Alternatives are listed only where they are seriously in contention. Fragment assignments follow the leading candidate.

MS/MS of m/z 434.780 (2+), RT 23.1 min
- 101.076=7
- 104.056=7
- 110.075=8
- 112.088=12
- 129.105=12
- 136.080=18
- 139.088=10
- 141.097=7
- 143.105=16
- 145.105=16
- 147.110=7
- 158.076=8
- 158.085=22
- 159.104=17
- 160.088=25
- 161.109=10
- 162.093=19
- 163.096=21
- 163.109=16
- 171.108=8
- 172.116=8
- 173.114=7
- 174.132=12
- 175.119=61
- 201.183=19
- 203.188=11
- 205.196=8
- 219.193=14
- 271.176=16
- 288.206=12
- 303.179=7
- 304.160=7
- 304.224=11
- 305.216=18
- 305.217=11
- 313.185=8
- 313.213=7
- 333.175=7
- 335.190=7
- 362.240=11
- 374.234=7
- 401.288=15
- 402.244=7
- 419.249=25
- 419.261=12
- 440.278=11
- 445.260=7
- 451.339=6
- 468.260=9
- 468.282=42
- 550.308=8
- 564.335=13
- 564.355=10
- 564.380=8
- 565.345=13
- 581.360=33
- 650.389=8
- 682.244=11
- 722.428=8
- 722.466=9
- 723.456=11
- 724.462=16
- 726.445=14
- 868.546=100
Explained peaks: imm. R-NH3 (112.088); y1 (175.119); y2-NH3 (271.176); y2 (288.206); y3 (401.288); b5 (468.282); b6 (581.360)
Best hit: [Acetyl]-AVLAALLR (prob. 0.85); or other (prob. 0.15)
Modifications: acetylation on the N-terminus; Calculated monoisotopic mass: 867.5542 Da; Matched intensity: 20%; Bond coverage: 3 of 7; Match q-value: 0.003; Organism: Felis catus; Stretches of unproven order: A1-A5

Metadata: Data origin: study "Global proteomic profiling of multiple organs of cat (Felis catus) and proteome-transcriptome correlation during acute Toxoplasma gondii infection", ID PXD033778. The sample was sourced from Felis catus. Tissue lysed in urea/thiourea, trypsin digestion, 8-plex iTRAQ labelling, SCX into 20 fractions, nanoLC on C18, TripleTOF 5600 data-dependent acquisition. Recorded for this sample: time: 7 days post-infection. The enzyme used for digestion was trypsin. The instrument used was TripleTOF 5600.